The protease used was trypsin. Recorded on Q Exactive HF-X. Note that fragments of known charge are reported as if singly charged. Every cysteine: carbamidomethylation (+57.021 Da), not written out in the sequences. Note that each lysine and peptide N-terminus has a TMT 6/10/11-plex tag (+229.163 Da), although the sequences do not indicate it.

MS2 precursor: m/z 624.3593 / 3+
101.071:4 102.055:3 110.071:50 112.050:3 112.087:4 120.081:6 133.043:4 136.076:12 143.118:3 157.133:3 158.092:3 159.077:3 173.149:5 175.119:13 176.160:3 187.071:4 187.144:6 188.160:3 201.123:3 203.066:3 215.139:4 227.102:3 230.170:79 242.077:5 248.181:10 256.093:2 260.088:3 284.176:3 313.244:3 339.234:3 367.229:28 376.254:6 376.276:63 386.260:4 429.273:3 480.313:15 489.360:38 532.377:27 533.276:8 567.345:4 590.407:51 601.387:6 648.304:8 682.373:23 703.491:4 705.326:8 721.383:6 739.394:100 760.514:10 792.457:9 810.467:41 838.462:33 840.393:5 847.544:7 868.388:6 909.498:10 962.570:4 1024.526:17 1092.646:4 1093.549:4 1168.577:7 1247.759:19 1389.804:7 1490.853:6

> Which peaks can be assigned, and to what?
110.071 -> Imm-H, 159.077 -> int(AD-CO), 187.071 -> int(AD), 187.144 -> int(LT-CO), 201.123 -> int(IS), 203.066 -> int(SD), 215.139 -> int(LT), 230.170 -> tag ion, 242.077 -> int(SDG-H2O), 260.088 -> int(SDG), 284.176 -> b3²⁺, 339.234 -> a1, 367.229 -> b1, 376.276 -> y1, 480.313 -> b2, 489.360 -> y2, 567.345 -> b3, 590.407 -> y3, 682.373 -> b4, 703.491 -> y4, 721.383 -> b5-H2O, 739.394 -> b5, 760.514 -> y5, 810.467 -> a6, 838.462 -> b6, 847.544 -> y6, 909.498 -> b7, 962.570 -> y7, 1024.526 -> b8, 1093.549 -> b9-H2O, 1168.577 -> b10

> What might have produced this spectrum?
HISDGVADSGLTLK
Reliability: 0.99
Other contenders: nothing close

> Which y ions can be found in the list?
y1, y2, y3, y4, y5, y6 and y7.

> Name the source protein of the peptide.
Mitochondrial Rho GTPase 1 (RHOT1, Q8IXI2), residues 236 to 249.

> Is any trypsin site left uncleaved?
No missed cleavages.